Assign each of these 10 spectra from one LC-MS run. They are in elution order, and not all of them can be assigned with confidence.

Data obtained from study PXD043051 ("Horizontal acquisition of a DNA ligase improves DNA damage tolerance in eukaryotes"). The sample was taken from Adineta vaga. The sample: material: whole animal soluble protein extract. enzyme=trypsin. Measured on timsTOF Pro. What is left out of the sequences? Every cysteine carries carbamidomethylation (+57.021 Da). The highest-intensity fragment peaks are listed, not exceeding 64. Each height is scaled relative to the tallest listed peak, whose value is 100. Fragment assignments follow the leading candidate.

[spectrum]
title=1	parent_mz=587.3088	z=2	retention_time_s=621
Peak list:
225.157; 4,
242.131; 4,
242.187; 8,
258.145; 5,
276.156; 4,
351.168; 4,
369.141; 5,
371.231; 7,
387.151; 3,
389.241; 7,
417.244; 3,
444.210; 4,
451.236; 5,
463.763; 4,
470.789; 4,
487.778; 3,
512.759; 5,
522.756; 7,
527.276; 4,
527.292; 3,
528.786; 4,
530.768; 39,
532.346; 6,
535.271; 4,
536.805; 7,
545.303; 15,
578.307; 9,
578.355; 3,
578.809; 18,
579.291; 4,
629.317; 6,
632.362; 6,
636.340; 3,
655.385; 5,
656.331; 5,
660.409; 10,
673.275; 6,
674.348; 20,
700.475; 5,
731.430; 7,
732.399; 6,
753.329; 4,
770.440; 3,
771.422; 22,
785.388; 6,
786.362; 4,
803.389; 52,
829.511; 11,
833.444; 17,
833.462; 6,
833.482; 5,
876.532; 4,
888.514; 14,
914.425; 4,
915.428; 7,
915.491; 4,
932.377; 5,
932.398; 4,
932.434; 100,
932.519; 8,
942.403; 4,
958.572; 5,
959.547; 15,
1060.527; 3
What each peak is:
417.244: y3+ +ELR
545.303: y4+ +Q
674.348: y5+ +E
803.389: y6+ +E
932.434: y7+ +E
1060.527: y8+ +K
530.768: y8++
242.187: b2+ +LK
371.231: b3+ +E
629.317: b5+ +EE
527.292: y4-H2O+
656.331: y5-H2O+
785.388: y6-H2O+
786.362: y6-NH3+
914.425: y7-H2O+
225.157: b2-NH3+
578.307: p-H2O++
258.145: int KE
369.141: int EEQ-H2O
387.151: int EEQ
Proposed sequence: LKEEEQELR (98%)

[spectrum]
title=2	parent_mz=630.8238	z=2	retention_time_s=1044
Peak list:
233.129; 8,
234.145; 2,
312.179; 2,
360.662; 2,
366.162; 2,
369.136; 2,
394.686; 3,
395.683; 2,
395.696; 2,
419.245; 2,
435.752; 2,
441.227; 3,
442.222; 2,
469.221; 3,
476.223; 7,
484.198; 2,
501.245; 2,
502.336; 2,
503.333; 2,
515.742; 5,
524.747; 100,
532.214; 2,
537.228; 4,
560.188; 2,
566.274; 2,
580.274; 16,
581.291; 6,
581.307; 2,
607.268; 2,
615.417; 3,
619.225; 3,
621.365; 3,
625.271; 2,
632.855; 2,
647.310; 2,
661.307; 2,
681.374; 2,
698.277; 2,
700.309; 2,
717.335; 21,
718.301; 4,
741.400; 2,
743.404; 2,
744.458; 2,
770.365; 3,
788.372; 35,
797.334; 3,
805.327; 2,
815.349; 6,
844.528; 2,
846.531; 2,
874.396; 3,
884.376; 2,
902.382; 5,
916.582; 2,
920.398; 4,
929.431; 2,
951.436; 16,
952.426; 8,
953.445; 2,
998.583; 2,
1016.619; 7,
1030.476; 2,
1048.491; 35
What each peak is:
234.145: y2+ +SK
580.274: y5+ +CSV
717.335: y6+ +H
788.372: y7+ +A
394.686: y7++
951.436: y8+ +Y
476.223: y8++
1048.491: y9+ +P
524.747: y9++
581.291: y10++ +L
681.374: b6+
700.309: y6-NH3+
770.365: y7-H2O+
1030.476: y9-H2O+
515.742: y9-H2O++
369.136: int AHC
469.221: int PYAH
484.198: int HCSV
Proposed sequence: VLPYAHCSVSK (95%)

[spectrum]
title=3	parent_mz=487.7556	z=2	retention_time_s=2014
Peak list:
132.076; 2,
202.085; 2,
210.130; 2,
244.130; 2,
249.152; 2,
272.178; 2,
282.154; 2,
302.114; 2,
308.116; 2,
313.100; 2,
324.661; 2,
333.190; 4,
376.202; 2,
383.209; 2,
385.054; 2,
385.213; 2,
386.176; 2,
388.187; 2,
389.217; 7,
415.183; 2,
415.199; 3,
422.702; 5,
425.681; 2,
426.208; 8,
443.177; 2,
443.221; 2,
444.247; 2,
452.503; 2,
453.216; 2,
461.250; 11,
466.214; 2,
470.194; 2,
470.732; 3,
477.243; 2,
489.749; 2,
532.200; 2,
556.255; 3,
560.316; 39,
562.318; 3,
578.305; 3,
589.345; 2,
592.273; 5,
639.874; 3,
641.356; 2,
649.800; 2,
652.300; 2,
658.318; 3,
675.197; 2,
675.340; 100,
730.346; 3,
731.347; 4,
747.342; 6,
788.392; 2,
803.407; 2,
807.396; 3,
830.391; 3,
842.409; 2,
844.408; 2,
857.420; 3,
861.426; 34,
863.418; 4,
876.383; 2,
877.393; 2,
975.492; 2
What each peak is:
333.190: y3+ +TGR
461.250: y4+ +Q
560.316: y5+ +V
675.340: y6+ +D
861.426: y7+ +W
415.199: b3+ +LWD
658.318: y6-NH3+
844.408: y7-NH3+
422.702: y7-NH3++
272.178: a2+
302.114: int WD
Proposed sequence: LWDVQTGR (90%)

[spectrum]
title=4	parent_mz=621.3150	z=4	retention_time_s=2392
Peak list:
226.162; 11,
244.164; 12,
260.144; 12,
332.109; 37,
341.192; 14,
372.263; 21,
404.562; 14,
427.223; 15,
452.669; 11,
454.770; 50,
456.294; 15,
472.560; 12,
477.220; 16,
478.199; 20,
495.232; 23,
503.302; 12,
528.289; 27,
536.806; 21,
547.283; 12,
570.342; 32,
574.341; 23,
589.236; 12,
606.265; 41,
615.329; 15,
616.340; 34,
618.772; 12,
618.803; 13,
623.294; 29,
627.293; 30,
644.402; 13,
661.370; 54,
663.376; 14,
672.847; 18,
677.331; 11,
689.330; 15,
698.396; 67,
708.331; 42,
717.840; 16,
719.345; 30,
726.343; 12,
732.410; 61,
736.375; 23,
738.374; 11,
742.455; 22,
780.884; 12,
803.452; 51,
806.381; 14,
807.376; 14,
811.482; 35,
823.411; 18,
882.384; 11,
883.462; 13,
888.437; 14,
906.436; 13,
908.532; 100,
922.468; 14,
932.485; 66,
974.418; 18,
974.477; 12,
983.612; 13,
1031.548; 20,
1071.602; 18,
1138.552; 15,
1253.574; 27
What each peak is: -
Proposed sequence: none found

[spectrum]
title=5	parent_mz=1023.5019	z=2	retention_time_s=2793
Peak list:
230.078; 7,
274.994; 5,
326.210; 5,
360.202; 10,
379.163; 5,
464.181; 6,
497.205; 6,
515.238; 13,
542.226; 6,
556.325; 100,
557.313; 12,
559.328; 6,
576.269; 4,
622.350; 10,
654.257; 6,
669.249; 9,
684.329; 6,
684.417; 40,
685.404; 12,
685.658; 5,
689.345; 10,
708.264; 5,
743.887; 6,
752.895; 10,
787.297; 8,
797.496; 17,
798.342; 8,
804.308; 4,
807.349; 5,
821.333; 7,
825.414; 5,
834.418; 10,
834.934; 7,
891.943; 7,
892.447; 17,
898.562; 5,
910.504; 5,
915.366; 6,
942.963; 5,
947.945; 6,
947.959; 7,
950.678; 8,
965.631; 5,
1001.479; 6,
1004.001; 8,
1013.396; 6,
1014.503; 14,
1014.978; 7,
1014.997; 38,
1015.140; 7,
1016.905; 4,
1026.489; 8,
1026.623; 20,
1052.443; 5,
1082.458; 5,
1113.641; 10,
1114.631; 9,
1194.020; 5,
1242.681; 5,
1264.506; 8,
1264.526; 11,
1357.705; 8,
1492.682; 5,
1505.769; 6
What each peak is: -
Proposed sequence: no peptide assigned

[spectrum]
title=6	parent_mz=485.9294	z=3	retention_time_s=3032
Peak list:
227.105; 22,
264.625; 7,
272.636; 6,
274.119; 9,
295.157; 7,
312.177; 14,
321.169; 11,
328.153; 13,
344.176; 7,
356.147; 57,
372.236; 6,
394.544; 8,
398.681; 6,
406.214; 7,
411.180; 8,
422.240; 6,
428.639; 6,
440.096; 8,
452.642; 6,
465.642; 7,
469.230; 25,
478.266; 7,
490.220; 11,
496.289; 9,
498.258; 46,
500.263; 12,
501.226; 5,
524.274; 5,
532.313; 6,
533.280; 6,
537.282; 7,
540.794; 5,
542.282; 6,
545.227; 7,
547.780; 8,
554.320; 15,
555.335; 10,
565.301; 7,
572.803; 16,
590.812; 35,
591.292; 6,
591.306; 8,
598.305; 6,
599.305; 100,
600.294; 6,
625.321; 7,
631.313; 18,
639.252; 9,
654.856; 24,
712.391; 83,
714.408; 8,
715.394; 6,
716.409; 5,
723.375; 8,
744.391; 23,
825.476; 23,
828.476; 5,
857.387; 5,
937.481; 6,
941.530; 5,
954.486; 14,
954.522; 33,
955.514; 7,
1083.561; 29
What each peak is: -
Proposed sequence: unassigned

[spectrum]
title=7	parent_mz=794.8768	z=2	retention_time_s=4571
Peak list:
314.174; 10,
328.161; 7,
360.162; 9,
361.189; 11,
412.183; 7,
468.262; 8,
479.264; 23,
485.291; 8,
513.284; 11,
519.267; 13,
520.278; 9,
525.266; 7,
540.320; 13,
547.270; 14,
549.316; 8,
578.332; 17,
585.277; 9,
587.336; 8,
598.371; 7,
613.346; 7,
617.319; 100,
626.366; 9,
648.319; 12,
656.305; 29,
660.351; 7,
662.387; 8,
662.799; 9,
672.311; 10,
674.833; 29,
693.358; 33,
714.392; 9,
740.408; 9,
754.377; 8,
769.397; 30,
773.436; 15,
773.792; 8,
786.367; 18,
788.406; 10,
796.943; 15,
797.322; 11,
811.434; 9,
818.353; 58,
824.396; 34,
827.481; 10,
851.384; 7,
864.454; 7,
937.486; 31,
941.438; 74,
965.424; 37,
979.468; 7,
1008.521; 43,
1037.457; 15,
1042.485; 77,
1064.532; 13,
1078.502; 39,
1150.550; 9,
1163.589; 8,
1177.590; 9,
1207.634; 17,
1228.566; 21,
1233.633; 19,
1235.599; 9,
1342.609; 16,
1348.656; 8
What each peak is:
540.320: y4+
1042.485: y9+
1228.566: y10+ +W
1342.609: y11+ +N
361.189: b3+ +VFN
547.270: b4+ +W
662.799: y11-H2O++
786.367: p-NH3++
Proposed sequence: VFNWSGDNEFFVK (80%)

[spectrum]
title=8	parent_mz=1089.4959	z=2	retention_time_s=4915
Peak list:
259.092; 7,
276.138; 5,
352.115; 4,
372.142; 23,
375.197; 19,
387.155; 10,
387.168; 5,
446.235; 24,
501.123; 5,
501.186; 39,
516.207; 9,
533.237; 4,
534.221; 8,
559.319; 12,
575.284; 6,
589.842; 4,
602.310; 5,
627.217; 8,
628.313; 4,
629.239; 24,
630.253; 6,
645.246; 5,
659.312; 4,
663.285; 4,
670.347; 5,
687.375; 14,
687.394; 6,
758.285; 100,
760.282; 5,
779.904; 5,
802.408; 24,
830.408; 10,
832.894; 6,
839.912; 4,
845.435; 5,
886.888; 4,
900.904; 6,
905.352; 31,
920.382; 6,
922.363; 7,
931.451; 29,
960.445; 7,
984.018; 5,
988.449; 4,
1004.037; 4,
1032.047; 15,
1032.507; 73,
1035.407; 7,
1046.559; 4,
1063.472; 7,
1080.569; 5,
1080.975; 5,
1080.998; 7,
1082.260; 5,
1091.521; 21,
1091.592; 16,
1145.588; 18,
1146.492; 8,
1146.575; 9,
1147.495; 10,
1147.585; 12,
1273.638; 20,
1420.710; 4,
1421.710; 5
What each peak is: -
Proposed sequence: no reliable match

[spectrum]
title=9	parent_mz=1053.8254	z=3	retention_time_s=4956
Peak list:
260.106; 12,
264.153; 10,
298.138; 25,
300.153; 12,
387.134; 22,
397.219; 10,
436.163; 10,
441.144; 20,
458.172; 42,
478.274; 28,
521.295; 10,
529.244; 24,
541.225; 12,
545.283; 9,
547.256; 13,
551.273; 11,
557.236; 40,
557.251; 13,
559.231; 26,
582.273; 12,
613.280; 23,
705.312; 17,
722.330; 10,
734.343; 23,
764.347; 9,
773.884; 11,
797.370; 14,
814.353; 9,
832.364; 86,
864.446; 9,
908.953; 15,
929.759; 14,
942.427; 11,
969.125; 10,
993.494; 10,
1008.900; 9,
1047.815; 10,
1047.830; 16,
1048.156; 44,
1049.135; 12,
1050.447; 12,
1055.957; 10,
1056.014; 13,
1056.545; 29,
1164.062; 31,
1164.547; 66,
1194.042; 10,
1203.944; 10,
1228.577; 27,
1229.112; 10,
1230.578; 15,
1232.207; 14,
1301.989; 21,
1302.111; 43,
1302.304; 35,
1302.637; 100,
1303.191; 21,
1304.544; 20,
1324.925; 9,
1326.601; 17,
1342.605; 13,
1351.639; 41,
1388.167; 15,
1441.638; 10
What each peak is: -
Proposed sequence: none found

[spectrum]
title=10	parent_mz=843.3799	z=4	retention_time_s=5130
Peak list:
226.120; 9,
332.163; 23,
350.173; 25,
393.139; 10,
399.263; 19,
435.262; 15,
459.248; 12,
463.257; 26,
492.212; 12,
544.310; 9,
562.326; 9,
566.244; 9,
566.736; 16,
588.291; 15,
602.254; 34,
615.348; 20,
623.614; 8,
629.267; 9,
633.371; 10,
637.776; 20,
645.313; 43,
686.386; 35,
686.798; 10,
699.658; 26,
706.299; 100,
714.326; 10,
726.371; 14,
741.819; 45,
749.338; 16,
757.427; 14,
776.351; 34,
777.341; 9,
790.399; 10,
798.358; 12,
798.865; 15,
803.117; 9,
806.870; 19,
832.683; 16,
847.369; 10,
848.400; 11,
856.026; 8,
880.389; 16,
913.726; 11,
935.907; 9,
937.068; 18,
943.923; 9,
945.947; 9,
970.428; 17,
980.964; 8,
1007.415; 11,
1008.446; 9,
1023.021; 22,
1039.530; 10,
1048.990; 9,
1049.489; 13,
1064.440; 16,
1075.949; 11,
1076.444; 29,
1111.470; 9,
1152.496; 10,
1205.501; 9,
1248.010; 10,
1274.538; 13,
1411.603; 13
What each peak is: -
Proposed sequence: unidentified